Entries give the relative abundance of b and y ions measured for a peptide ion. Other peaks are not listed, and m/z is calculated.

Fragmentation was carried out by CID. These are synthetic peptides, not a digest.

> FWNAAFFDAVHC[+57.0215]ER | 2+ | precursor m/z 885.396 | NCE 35
304.16 3 y2+
334.15 9 b2+
443.70 2 y7++
448.20 9 b3+
464.19 19 y3+
517.23 1 y8++
519.24 13 b4+
590.27 14 b5+
590.76 7 y9++
601.25 63 y4+
626.28 7 y10++
653.80 3 b11++
661.80 9 y11++
700.32 22 y5+
718.82 45 y12++
737.34 16 b6+
771.36 56 y6+
798.34 4 b13++
811.86 11 y13++
999.44 9 b8+
1033.45 81 y8+
1070.47 6 b9+
1169.54 13 b10+
1180.52 100 y9+
1251.56 51 y10+
1306.60 18 b11+
1322.59 16 y11+
1436.64 15 y12+
1466.63 3 b12+
1595.67 9 b13+

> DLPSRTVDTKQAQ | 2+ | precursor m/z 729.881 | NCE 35
346.17 5 y3+
474.27 4 y4+
523.78 2 y9++
557.30 3 b10++
567.30 1 y10++
569.30 4 b5+
575.31 50 y5+
615.83 41 y11++
621.33 39 b11++
656.85 40 b12++
670.35 4 b6+
672.37 100 y12++
690.34 8 y6+
769.42 33 b7+
789.41 1 y7+
884.45 99 b8+
890.46 2 y8+
985.49 25 b9+
1113.59 36 b10+
1133.59 1 y10+
1230.64 4 y11+
1241.65 3 b11+
1312.69 1 b12+

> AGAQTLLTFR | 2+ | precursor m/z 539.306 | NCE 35
175.12 8 y1+
200.10 17 b3+
322.19 41 y2+
325.21 3 y5++
328.16 25 b4+
423.24 100 y3+
429.21 16 b5+
439.76 24 y7++
475.28 18 y8++
503.79 3 y9++
536.32 11 y4+
649.40 54 y5+
655.38 44 b7+
750.45 85 y6+
756.43 16 b8+
878.51 11 y7+
903.49 6 b9+
949.55 2 y8+

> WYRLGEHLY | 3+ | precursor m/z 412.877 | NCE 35
182.08 21 y1+
295.17 17 y2+
444.24 12 y7++
471.73 21 b7++
506.25 8 b3+
525.77 100 y8++
528.27 17 b8++